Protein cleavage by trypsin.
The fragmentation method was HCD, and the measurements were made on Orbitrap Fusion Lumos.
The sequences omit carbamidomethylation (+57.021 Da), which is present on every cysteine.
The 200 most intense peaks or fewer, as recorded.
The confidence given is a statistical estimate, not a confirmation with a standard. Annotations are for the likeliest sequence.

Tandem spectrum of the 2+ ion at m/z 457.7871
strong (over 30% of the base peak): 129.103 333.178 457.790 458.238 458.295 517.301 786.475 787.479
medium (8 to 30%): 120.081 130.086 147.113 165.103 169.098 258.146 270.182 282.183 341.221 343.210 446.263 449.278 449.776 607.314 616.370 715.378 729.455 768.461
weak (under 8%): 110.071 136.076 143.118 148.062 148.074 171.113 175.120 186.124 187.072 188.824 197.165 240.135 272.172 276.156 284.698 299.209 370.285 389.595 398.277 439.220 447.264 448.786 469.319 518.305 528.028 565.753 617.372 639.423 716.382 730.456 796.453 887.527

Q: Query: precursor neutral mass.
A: It comes to 913.560 Da, via (m/z − 1.00728) × 2.

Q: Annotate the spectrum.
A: 147.113 [y1+ +K], 276.156 [y2+ +E], 333.178 [y3+ +G], 446.263 [y4+ +I], 517.301 [y5+ +A], 616.370 [y6+ +V], 729.455 [y7+ +L], 786.475 [y8+ +G], 186.124 [b2+ +KG], 299.209 [b3+ +L], 398.277 [b4+ +V], 469.319 [b5+ +A], 639.423 [b7+ +IG], 768.461 [b8+ +E], 129.103 [y1-H2O+], 130.086 [y1-NH3+], 258.146 [y2-H2O+], 169.098 [b2-NH3+], 282.183 [b3-NH3+], 370.285 [a4+], 448.786 [precursor-H2O++], 449.278 [precursor-NH3++], 457.790 [precursor++], 143.118 [internal GL-CO], 171.113 [internal GL], 187.072 [internal GE], 270.182 [internal GLV], 341.221 [internal GLVA], 447.264 [y4+ M+1], 449.776 [precursor-NH3++ M+1], 458.295 [precursor++ M+1], 518.305 [y5+ M+1], 617.372 [y6+ M+1], 730.456 [y7+ M+1], 787.479 [y8+ M+1]

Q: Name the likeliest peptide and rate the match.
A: {"KGLVAIGEK": "almost certain, 99%"}

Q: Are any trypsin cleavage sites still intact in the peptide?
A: Yes, 1; the enzyme did not cut after K1.

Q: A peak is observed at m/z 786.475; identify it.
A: The peak at m/z 786.475 is the ion y8+, which here means the last 8 residues (GLVAIGEK), charge 1+.